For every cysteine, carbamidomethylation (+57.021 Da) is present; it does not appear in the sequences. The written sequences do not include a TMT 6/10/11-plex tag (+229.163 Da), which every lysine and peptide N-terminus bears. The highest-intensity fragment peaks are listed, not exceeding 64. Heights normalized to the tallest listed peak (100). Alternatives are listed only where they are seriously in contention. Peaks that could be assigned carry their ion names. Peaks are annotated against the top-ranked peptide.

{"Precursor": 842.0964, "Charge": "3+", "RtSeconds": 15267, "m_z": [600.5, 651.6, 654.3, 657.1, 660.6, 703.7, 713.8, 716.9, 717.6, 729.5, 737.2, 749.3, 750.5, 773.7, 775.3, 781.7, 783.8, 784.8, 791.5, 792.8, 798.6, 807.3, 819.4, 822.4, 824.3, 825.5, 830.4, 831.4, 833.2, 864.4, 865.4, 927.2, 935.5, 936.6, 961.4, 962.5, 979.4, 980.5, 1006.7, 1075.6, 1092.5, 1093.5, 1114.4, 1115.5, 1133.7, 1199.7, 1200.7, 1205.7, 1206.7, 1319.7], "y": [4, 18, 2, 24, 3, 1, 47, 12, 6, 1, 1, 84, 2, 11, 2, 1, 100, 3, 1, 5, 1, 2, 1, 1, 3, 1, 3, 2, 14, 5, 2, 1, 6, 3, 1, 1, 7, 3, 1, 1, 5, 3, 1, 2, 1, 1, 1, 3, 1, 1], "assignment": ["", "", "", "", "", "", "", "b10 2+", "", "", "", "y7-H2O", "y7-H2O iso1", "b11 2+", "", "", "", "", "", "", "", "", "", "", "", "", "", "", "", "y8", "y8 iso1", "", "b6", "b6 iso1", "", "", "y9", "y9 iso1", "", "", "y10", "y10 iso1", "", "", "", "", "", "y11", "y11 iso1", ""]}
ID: TVFTEQPTWIIDPIDGTTNF
Reliability: 90%
Chemical formula: C114[13C]4H175N24[15N]O36
Precursor mass error: -2.5 ppm
Share of listed intensity explained: 36%
Backbone bonds with an ion: 5 of 19
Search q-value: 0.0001
Source protein: Inositol monophosphatase 1 (Impa1, P97697)
Protein positions: 79-98
Species: Rattus norvegicus
Observed mass: 2523.267 Da
Residues whose order the peaks leave open: T1-Q6, P7-W9, P13-F20

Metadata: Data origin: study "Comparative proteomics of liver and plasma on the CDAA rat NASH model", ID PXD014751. organism=Rattus norvegicus. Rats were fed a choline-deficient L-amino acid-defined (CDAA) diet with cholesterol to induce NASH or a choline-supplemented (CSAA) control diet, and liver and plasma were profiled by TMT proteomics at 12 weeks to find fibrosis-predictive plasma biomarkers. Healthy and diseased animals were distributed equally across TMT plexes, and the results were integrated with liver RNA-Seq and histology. Experimental condition: strain: Han Wistar (RjHan:WI); time: 12 weeks on diet; diet: CDAA and CSAA animals mixed in one TMT plex. The protein sample was treated with trypsin for digestion. How were the spectra acquired? On Orbitrap Fusion Lumos, using CID. Fragments were measured at unit resolution, so match them within 0.5 m/z.